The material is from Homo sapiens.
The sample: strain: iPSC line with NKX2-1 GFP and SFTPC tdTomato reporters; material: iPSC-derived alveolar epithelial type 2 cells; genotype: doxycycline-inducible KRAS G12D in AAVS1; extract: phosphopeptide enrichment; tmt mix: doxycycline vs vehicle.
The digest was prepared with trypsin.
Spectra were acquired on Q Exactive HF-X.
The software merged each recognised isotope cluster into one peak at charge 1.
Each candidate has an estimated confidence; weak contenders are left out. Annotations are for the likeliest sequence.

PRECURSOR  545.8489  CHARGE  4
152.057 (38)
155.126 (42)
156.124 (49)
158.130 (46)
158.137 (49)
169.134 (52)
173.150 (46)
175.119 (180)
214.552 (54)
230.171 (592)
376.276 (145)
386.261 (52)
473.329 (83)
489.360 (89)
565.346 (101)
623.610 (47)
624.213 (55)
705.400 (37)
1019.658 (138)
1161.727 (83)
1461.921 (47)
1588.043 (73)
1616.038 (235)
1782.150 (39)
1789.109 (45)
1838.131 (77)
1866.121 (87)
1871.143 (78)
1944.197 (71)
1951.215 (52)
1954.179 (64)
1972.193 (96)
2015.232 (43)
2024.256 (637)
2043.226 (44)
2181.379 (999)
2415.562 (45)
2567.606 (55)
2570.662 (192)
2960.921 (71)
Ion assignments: y1 at 175.119; cleaved tag at 230.171; y5 at 565.346; b5 at 705.400; y7 at 1019.658; b7 at 1161.727; a9 at 1588.043; b9 at 1616.038; y13 at 1838.131
Match: (+229.16)-ISSTSVK(+229.16)PK(+229.16)PPPVR, probability 0.90
Mods: a TMT 6/10/11-plex tag on the N-terminus, a TMT 6/10/11-plex tag on K7 and a TMT 6/10/11-plex tag on K9; Theoretical neutral mass: 2179.3661 Da; Precursor mass error: +0.2 ppm; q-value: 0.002; Organism: Homo sapiens; Measured neutral mass: 2179.366 Da; Residues the ladder does not order: S2-S5, V6-K7, P8-K9, P10-V13